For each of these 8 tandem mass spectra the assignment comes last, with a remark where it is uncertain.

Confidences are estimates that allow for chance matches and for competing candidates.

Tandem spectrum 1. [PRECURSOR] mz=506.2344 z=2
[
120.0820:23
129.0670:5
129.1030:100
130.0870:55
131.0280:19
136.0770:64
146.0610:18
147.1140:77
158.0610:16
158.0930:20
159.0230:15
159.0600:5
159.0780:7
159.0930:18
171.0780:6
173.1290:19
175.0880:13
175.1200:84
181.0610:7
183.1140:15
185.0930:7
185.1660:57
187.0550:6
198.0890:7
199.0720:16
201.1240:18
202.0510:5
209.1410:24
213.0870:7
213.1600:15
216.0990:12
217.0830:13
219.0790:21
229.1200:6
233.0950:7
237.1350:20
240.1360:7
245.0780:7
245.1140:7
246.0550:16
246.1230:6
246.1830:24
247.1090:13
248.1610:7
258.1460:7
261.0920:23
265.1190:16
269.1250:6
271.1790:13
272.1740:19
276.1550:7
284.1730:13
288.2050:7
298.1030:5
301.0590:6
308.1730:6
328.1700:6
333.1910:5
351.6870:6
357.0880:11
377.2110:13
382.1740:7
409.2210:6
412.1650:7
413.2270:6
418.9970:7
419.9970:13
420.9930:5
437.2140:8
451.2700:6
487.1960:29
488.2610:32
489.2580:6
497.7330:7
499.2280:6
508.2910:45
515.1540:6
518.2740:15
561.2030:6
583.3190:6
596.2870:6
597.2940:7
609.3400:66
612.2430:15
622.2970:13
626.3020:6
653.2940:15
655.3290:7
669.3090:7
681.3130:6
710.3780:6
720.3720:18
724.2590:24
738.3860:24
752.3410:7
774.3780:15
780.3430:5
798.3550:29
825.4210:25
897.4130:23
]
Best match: M(ox)GS(-h2o)ETGYLR (prob. 35%) / M(ox)GSE(-h2o)TGYLR (prob. 5%) / another sequence or form (prob. 60%)
The doubt is over which residue is modified.
Neutral mass: 1010.454 Da
What each peak is for the first candidate: imm Y = 136.0770, y1-NH3 = 158.0930, y1 = 175.1200, b2-H2O = 187.0550, y2-NH3 = 271.1790, y2 = 288.2050, y3 = 451.2700, y4 = 508.2910, b6 = 561.2030, y5 = 609.3400, y6-H2O = 720.3720, b7 = 724.2590, y6 = 738.3860

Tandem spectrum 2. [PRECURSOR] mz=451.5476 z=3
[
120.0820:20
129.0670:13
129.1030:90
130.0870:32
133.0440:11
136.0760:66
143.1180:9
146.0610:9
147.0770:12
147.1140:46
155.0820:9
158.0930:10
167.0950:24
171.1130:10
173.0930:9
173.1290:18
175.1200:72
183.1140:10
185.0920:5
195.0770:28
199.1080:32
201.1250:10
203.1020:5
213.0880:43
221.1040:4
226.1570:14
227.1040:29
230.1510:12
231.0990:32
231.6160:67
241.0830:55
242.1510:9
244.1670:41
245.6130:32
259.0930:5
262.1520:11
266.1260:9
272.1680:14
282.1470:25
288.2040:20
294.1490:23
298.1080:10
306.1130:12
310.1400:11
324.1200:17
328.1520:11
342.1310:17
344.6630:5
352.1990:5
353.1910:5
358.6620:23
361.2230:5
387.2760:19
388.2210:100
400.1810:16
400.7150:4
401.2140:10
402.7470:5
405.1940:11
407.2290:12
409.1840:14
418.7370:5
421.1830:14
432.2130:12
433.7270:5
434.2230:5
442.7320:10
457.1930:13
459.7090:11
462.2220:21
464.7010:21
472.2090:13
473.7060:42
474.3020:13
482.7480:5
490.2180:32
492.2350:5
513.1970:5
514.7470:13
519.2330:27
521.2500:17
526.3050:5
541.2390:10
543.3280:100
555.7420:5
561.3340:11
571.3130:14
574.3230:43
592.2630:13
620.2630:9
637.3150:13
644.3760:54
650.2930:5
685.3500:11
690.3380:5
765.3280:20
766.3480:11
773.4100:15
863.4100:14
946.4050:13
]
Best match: H(cam)ASHPETEYPK (prob. 55%) / (cam)-HASHPETEYPK (prob. 10%) / HASH(cam)PETEYPK (prob. 5%) / another sequence or form (prob. 30%)
The doubt is over which residue is modified.
Neutral mass: 1351.621 Da
What each peak is for the first candidate: y1-H2O = 129.1030, y1-NH3 = 130.0870, imm Y = 136.0760, y1 = 147.1140, a1 = 167.0950, y2-H2O = 226.1570, y2 = 244.1670, b4^2+ = 245.6130, b2 = 266.1260, int(PET-H2O) = 310.1400, int(PET) = 328.1520, b6^2+ = 358.6620, b7-H2O^2+ = 400.1810, y3 = 407.2290, b7^2+ = 409.1840, y7^2+ = 432.2130, int(PETE) = 457.1930, a4 = 462.2220, b8-H2O^2+ = 464.7010, b4-H2O = 472.2090, b8^2+ = 473.7060, b4 = 490.2180, y8-NH3^2+ = 492.2350, int(PETEY) = 620.2630, y5 = 637.3150, y7 = 863.4100, b8 = 946.4050

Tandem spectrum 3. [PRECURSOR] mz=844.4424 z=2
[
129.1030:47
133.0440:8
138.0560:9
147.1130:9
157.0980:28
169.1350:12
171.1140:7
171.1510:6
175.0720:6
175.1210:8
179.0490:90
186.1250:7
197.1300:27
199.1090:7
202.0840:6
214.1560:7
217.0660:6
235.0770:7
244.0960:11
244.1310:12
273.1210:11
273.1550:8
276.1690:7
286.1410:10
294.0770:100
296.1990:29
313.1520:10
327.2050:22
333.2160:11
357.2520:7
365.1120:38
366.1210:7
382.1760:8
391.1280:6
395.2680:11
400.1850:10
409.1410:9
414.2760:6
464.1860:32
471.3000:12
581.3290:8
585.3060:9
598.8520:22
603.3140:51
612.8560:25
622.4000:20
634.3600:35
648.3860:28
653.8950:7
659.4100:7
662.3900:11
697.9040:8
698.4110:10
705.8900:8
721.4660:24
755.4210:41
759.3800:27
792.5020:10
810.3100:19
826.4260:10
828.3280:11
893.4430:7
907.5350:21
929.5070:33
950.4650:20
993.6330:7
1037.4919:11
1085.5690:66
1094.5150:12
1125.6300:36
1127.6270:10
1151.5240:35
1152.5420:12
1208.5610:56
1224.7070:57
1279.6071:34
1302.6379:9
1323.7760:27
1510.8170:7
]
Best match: VGSSSGKPTKPVVVADC(cam) (prob. 99%)
Neutral mass: 1686.870 Da
What each peak is: a2 = 129.1030, imm C(cam) = 133.0440, b2 = 157.0980, int(PV-CO) = 169.1350, int(VA) = 171.1140, int(SS) = 175.0720, y1 = 179.0490, int(GK) = 186.1250, int(PV) = 197.1300, int(PT) = 199.1090, b3 = 244.1310, int(SGK) = 273.1550, int(VAD) = 286.1410, y2 = 294.0770, int(PVV) = 296.1990, b4-H2O = 313.1520, int(KPT) = 327.2050, y3 = 365.1120, int(PVVV) = 395.2680, b5-H2O = 400.1850, y4 = 464.1860, int(PVVVAD) = 581.3290, b7-H2O = 585.3060, b7 = 603.3140, b13^2+ = 612.8560, int(PTKPVV) = 622.4000, b14^2+ = 662.3900, b15^2+ = 697.9040, b15^2+ isotope = 698.4110, b16^2+ = 755.4210, y7 = 759.3800, b10 = 929.5070, y10 = 1085.5690, b12 = 1125.6300, b13 = 1224.7070, b14 = 1323.7760

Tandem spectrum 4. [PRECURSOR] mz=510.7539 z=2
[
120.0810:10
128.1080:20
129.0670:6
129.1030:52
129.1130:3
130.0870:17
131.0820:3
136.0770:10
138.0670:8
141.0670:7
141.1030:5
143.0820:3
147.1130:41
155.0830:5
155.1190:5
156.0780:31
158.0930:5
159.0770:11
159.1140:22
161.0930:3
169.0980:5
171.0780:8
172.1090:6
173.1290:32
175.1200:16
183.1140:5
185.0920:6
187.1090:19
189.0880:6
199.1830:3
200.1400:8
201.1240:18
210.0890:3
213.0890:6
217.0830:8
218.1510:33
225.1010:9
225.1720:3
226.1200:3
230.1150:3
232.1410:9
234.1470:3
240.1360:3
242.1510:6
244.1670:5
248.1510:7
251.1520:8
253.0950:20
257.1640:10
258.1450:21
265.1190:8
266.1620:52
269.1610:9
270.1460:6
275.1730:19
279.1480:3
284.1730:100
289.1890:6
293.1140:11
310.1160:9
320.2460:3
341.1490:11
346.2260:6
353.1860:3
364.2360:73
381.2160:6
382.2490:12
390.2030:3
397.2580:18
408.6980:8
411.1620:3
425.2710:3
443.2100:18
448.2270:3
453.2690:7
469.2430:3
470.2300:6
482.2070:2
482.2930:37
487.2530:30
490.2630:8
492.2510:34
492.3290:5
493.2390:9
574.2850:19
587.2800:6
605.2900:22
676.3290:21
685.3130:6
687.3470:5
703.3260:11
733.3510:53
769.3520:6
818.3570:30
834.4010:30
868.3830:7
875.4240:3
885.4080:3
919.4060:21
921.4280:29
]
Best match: VSTGAS(fo)SNAAK (prob. 85%) / another sequence or form (prob. 15%)
Neutral mass: 1019.493 Da
What each peak is: y1-H2O = 129.1030, y1-NH3 = 130.0870, y1 = 147.1130, a2 = 159.1140, b2-H2O = 169.0980, b2 = 187.1090, y2-H2O = 200.1400, y2-NH3 = 201.1240, y2 = 218.1510, int(TGA) = 230.1150, b3-H2O = 270.1460, y3 = 289.1890, y9-H2O^2+ = 408.6980, y5 = 490.2630, y6-H2O = 587.2800, y6 = 605.2900, y7 = 676.3290, y8 = 733.3510, y9 = 834.4010, y10 = 921.4280

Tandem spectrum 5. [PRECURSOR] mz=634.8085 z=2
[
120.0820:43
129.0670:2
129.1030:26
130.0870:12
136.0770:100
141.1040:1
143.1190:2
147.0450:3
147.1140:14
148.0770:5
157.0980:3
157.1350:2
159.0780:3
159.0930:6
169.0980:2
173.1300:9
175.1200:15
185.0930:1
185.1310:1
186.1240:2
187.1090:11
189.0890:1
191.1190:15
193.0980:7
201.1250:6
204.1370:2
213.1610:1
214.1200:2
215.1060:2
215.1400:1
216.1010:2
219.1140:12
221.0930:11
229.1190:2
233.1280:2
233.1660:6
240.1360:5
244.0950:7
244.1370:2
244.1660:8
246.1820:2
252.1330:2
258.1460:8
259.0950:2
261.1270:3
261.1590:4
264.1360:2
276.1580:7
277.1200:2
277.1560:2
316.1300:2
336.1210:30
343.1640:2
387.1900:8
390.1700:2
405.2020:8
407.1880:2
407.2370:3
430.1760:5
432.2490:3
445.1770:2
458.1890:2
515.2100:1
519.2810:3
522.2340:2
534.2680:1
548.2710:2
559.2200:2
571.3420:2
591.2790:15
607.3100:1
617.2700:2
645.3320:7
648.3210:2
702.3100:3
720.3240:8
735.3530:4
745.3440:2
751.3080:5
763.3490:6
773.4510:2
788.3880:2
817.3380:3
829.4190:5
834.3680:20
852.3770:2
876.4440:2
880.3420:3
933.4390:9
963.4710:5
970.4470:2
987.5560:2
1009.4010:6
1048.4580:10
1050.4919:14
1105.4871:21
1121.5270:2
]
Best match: FASSLS(fo)ESGEVK (prob. 85%) / another sequence or form (prob. 15%)
Neutral mass: 1267.602 Da
What each peak is: imm F = 120.0820, y1-H2O = 129.1030, y1-NH3 = 130.0870, y1 = 147.1140, a2 = 191.1190, b2 = 219.1140, y2 = 246.1820, y4 = 432.2490, y5 = 519.2810, y6 = 648.3210, y7-H2O = 745.3440, y7 = 763.3490, y8 = 876.4440, y9 = 963.4710, y10 = 1050.4919, y11 = 1121.5270

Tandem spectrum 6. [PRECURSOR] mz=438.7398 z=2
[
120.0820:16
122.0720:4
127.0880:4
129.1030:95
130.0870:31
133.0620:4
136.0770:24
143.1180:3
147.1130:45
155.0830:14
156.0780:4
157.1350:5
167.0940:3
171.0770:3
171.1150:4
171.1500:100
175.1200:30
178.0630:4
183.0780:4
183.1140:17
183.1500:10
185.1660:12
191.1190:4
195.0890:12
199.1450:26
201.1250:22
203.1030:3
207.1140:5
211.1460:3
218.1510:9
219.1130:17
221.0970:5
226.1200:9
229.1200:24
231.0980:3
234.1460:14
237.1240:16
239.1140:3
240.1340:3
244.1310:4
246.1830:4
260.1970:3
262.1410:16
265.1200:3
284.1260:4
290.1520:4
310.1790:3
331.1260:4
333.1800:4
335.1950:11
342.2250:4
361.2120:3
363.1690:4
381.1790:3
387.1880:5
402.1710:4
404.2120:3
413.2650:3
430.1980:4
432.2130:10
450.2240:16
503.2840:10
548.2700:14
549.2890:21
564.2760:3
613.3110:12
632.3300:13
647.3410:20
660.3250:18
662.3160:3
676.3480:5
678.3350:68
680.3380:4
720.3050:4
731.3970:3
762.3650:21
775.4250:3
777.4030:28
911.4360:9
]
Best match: VVEVS(fo)TSK (prob. 70%) / VVEVSTS(fo)K (prob. 20%)
The doubt is over which residue is modified.
Neutral mass: 875.465 Da
What each peak is for the first candidate: y1-H2O = 129.1030, y1-NH3 = 130.0870, y1 = 147.1130, a2 = 171.1500, b2 = 199.1450, y2 = 234.1460, b3-H2O = 310.1790, y3 = 335.1950, y4-H2O = 432.2130, y4 = 450.2240, y5 = 549.2890, y6-H2O = 660.3250, y6 = 678.3350, y7 = 777.4030

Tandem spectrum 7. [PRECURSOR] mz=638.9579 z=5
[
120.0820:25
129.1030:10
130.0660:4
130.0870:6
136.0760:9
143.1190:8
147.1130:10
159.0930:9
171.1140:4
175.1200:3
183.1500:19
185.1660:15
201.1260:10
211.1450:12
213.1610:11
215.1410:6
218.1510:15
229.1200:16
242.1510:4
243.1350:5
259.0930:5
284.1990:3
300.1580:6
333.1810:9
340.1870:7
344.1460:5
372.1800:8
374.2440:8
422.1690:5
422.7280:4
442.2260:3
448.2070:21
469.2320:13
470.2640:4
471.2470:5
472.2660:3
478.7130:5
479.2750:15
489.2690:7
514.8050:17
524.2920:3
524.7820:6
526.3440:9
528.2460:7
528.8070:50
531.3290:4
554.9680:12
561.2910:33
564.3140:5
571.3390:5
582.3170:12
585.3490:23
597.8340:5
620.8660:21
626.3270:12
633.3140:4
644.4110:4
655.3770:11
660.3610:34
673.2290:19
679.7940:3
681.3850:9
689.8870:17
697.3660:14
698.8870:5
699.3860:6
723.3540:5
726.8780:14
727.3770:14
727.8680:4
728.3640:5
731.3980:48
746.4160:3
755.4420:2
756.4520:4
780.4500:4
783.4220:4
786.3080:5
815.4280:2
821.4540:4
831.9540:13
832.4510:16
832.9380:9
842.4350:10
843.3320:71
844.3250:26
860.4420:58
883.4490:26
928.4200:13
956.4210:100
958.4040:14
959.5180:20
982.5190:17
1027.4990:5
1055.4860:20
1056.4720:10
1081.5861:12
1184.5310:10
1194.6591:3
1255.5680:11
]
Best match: LVAVHHVSNVLASSLPIEEIVVWAHDVGAK as its M+1 isotope (prob. 99%)
Neutral mass: 3189.753 Da (M+1 peak)
What each peak is: y1-H2O = 129.1030, y1-NH3 = 130.0870, y1 = 147.1130, imm W = 159.0930, a2 = 185.1660, y2-NH3 = 201.1260, b2 = 213.1610, y2 = 218.1510, b3 = 284.1990, int(PIE) = 340.1870, int(IEE) = 372.1800, y4 = 374.2440, y8^2+ = 442.2260, int(PIEE) = 469.2320, b9-H2O^2+ = 470.2640, int(EEIV) = 471.2470, b14^3+ = 472.2660, b9^2+ = 479.2750, y5 = 489.2690, b10^2+ = 528.8070, y15^3+ = 554.9680, int(PIEEI) = 582.3170, b11^2+ = 585.3490, y11^2+ = 597.8340, b12^2+ = 620.8660, y6 = 626.3270, b13-H2O^2+ = 655.3770, int(PIEEIV) = 681.3850, y7 = 697.3660, b14-H2O^2+ = 698.8870, b14-NH3^2+ = 699.3860, y13^2+ = 726.8780, y13^2+ isotope = 727.3770, b15-H2O^2+ = 755.4420, b7 = 756.4520, y14^2+ = 783.4220, y15^2+ = 831.9540, y15^2+ isotope = 832.4510, y8 = 883.4490, y9 = 982.5190, y10 = 1081.5861, y11 = 1194.6591

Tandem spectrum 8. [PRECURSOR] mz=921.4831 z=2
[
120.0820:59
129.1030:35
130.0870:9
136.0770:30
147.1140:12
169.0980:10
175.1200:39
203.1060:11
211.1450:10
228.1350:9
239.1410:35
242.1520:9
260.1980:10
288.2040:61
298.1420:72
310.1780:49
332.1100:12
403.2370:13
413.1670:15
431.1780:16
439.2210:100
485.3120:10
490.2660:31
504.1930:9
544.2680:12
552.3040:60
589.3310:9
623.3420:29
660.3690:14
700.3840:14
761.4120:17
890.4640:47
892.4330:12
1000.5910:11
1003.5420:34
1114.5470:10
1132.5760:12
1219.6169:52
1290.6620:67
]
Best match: (fo)-IPAEIASEIETAVSDLR (prob. 90%)
Neutral mass: 1840.952 Da
What each peak is: int(PA) = 169.0980, y1 = 175.1200, a2 = 211.1450, b2 = 239.1410, y2 = 288.2040, int(PAE) = 298.1420, b3 = 310.1780, y3 = 403.2370, b4 = 439.2210, y4 = 490.2660, b5 = 552.3040, y5 = 589.3310, b6 = 623.3420, y6 = 660.3690, y7 = 761.4120, y8 = 890.4640, y9 = 1003.5420, y10 = 1132.5760, y11 = 1219.6169, y12 = 1290.6620

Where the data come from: Source species: Arabidopsis thaliana. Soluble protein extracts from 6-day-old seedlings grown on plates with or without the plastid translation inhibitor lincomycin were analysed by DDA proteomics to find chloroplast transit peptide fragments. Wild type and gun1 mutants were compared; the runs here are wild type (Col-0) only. Protease: trypsin. Instrument used: Q Exactive.